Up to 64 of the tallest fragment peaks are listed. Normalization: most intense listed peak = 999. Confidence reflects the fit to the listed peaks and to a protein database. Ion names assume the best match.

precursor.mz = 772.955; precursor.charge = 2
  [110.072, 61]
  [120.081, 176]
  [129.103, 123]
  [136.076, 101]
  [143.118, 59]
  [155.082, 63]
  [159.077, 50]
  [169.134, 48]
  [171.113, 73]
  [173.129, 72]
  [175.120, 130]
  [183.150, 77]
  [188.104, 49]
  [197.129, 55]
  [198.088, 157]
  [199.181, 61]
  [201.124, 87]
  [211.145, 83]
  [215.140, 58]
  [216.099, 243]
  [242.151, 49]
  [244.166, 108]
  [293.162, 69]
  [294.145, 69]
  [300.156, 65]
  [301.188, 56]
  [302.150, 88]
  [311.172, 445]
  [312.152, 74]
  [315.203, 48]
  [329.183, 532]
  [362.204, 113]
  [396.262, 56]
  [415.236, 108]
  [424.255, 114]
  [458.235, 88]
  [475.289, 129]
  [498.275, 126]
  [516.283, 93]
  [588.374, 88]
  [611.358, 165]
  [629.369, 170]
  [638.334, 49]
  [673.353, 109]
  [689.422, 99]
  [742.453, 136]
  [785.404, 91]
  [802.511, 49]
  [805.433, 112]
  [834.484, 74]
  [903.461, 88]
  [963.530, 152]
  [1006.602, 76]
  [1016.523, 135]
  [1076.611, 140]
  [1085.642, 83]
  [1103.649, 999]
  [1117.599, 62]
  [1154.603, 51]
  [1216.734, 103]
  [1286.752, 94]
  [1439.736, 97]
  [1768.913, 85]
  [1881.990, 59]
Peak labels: 362.204 (y4) | 475.289 (y5 +I) | 588.374 (y6 +L) | 689.422 (y7 +T) | 802.511 (y8 +L) | 1006.602 (y10 +GF) | 1103.649 (y11 +P) | 1216.734 (y12 +I) | 216.099 (b2 +QS) | 329.183 (b3 +I) | 129.103 (y1-H2O) | 1085.642 (y11-H2O) | 198.088 (b2-H2O) | 311.172 (b3-H2O) | 424.255 (b4-H2O) | 188.104 (a2) | 301.188 (a3) | 143.118 (internal-IG-CO) | 155.082 (internal-PG) | 159.077 (internal-GT) | 171.113 (internal-IG) | 173.129 (internal-SI-CO) | 183.150 (internal-IP-CO) | 197.129 (internal-LT-H2O) | 201.124 (internal-SI) | 211.145 (internal-IP) | 215.140 (internal-LT) | 302.150 (internal-PGF) | 415.236 (internal-IPGF) | 516.283 (internal-PGFLT) | 629.369 (internal-PGFLTL) | 120.081 (imm. F)
First choice: QSIIPGFLTLIGTGK (firm)
Chemical formula: C72H121N17O20
Share of listed intensity explained: 63%
Cleavages seen: 9 of 14
Protein's organism: Streptomyces rimosus
Precursor neutral mass: 1543.895 Da

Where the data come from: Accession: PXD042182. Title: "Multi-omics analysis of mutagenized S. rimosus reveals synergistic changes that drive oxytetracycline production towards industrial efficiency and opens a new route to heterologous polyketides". The origin of the sample is Streptomyces rimosus subsp. rimosus. Digestion was done with trypsin. What were the spectra measured on? Q Exactive HF. Fragment m/z values are singly charged equivalents where a charge could be assigned, and as recorded otherwise.